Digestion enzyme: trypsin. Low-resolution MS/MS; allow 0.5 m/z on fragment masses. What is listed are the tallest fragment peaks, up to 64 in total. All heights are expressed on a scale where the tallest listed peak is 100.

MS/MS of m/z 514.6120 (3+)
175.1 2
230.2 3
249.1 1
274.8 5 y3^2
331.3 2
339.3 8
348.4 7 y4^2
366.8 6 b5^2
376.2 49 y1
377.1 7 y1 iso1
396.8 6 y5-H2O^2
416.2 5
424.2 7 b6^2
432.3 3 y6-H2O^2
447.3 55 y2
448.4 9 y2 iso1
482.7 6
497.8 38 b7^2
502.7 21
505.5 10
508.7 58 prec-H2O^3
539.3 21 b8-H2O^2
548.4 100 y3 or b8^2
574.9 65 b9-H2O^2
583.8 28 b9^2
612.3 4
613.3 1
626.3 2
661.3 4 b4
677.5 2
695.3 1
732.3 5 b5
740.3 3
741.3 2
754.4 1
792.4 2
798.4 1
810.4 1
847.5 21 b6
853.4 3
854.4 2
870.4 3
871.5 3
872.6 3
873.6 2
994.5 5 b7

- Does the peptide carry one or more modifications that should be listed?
  Yes, the peptide carries a TMT 6/10/11-plex tag on the N-terminus and a TMT 6/10/11-plex tag on K10.

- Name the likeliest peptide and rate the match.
  [TMT6plex]-TSQDADFTAK[TMT6plex]
Assignment confidence: very strong, 99%
Could also be: none

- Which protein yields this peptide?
  Sec-independent protein translocase protein TatA (tatA, P69430), residues 53 to 62.

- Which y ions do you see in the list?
  y1, y2, y3 and y4.

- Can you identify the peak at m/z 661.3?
  m/z: 661.3 | Ion: b4 | Description: the first 4 residues (TSQD), charge 1+